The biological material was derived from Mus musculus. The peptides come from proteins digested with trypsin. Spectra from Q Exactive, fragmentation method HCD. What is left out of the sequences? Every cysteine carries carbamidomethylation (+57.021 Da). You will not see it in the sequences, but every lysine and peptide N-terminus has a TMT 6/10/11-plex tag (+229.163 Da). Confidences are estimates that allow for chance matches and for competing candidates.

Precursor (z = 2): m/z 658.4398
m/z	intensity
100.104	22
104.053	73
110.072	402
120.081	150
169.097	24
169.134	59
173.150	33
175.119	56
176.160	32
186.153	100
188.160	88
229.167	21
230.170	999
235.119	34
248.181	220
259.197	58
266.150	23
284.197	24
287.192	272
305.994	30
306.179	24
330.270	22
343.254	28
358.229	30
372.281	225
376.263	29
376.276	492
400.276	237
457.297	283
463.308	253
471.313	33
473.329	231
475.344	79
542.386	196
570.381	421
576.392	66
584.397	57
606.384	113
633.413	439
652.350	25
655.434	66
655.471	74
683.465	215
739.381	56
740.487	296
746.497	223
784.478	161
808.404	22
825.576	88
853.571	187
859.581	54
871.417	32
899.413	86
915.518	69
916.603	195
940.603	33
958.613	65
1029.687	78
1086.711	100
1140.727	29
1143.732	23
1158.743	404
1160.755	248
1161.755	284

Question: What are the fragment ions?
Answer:
m/z 376.276: y(1) +K
m/z 463.308: y(2) +S
m/z 576.392: y(3) +I
m/z 633.413: y(4) +G
m/z 746.497: y(5) +L
m/z 859.581: y(6) +L
m/z 916.603: y(7) +G
m/z 1029.687: y(8) +I
m/z 287.192: b(1) +G
m/z 400.276: b(2) +I
m/z 457.297: b(3) +G
m/z 570.381: b(4) +L
m/z 683.465: b(5) +L
m/z 740.487: b(6) +G
m/z 853.571: b(7) +I
m/z 940.603: b(8) +S
m/z 259.197: a(1)
m/z 372.281: a(2)
m/z 542.386: a(4)
m/z 655.471: a(5)
m/z 825.576: a(7)
m/z 284.197: int IGL
m/z 230.170: cleaved tag

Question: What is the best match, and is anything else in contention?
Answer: GIGLLGISK
Estimated confidence: almost certain

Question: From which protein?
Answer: Acyl-coenzyme A thioesterase 1 (Acot1, O55137), residues 225 to 233; it is shared, with other genes numbering 1.

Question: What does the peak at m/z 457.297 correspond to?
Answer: That's b(3) at m/z 457.297, in other words the first 3 residues (GIG), charge 1+.

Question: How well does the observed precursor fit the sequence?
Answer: Against the calculated m/z of 658.4393, the error is +0.7 ppm.

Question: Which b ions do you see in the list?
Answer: b1, b2, b3, b4, b5, b6, b7 and b8.